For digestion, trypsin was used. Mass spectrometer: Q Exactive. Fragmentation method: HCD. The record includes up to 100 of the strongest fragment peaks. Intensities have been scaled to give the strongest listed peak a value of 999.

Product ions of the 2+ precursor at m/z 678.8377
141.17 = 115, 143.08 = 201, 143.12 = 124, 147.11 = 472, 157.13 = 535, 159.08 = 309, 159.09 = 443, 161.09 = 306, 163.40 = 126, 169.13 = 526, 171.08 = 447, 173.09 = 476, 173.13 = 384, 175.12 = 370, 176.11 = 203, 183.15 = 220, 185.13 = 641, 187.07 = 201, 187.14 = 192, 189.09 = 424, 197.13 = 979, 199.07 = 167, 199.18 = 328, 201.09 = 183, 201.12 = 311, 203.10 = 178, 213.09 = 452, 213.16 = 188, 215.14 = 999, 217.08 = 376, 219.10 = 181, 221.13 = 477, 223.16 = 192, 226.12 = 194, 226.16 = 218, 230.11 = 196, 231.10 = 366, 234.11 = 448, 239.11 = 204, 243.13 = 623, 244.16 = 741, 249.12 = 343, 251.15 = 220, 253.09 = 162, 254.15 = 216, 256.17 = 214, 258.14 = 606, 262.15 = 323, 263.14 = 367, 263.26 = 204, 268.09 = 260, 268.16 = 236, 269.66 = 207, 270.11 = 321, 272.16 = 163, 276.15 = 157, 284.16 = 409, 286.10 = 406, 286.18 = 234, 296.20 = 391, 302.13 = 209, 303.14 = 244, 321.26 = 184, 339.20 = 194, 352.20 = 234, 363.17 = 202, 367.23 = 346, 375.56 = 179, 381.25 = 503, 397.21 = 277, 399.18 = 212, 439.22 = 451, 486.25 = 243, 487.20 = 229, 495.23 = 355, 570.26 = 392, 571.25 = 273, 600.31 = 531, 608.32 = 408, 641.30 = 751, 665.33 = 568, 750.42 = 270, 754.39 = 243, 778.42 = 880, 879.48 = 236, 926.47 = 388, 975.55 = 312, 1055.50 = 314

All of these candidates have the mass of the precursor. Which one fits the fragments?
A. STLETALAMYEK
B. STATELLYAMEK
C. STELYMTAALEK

Choice A, STLETALAMYEK. Matched b and y ions: 9 for A, 5 for B and 4 for C.

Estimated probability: 0.99
What each peak is:
147.11 y1
161.09 a2
171.08 b2-H2O
189.09 b2
258.14 y2-H2O
276.15 y2
284.16 b3-H2O
439.22 y3
570.26 y4
641.30 y5
754.39 y6
926.47 y8
1055.50 y9